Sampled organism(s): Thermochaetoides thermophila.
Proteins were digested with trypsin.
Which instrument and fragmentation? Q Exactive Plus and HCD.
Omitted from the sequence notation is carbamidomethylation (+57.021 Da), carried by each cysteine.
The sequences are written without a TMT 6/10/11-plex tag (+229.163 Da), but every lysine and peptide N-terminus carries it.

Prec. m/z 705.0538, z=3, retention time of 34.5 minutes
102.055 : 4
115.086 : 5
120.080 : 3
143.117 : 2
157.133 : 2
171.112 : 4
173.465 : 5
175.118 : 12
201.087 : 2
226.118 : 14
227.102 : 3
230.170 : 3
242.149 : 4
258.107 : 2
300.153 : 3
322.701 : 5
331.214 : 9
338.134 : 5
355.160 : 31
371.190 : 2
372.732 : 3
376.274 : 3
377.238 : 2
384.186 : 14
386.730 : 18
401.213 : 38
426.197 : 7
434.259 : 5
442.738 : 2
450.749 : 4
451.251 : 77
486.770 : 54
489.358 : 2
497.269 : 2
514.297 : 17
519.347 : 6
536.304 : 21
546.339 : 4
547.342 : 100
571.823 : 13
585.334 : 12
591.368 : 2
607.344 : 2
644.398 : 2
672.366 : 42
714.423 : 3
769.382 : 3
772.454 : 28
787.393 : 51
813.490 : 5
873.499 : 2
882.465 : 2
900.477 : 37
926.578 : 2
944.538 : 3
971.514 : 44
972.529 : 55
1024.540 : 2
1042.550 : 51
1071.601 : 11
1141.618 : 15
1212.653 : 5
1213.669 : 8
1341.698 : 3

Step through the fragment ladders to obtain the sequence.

The precursor at m/z 705.0538 with charge 3+ has a neutral mass of 2112.140 Da.

The y series goes from the C-terminus, and its starting value is water plus a proton (19.018):
y1 175.118: +156.100 = R
y3 401.213: +226.095 = maybe E + P; order not shown
y4 514.297: +113.084 = L/I
y5 585.334: +71.037 = A
y6 672.366: +87.032 = S
y7 787.393: +115.027 = D
y8 900.477: +113.084 = L/I
y9 971.514: +71.037 = A
y10 1042.550: +71.036 = A
y11 1141.618: +99.068 = V
y12 1212.653: +71.035 = A
y13 1341.698: +129.045 = E
Subtract the last y ion from the whole peptide (MH+): 771.45 = a stretch that the mass alone does not identify

b ladder, read from the N-terminal end, beginning with a proton (1.007):
b1 377.238: +376.231 = F with the terminal +229.16
b2 434.259: +57.021 = G
b3 547.342: +113.083 = L/I
b4 644.398: +97.056 = P
b5 772.454: +128.056 = Q
b7 972.529: +200.075 = maybe A + E; order not shown
b8 1071.601: +99.072 = V
b10 1213.669: +142.068 = perhaps A + A

Result: FGLPQEAVAALDSAL(226.095 Da)R, incomplete where a mass is shown. I and L are not distinguished.

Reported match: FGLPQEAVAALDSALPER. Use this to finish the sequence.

226.095 Da is PE, whose residues add up to 226.095.
Peptide mass: 2112.142 Da (calculated).

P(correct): 0.99
Assigned peaks:
imm. E	102.055
imm. F	120.080
internal GL-CO	143.117
internal GL	171.112
y1	175.118
internal EA	201.087
internal PQ	226.118
internal PE	227.102
intact tag	230.170
internal AVA	242.149
internal QE	258.107
internal EAV	300.153
internal PQE	355.160
internal EAVA	371.190
b1	377.238
y3-NH3	384.186
y3	401.213
internal PQEA	426.197
b2	434.259
y4-NH3	497.269
y4	514.297
a3	519.347
b3	547.342
y5	585.334
b4	644.398
y6	672.366
y7-H2O	769.382
b5	772.454
y7	787.393
y8-H2O	882.465
y8	900.477
a7	944.538
y9	971.514
b7	972.529
y10-H2O	1024.540
y10	1042.550
b8	1071.601
y11	1141.618
y12	1212.653
b10	1213.669
y13	1341.698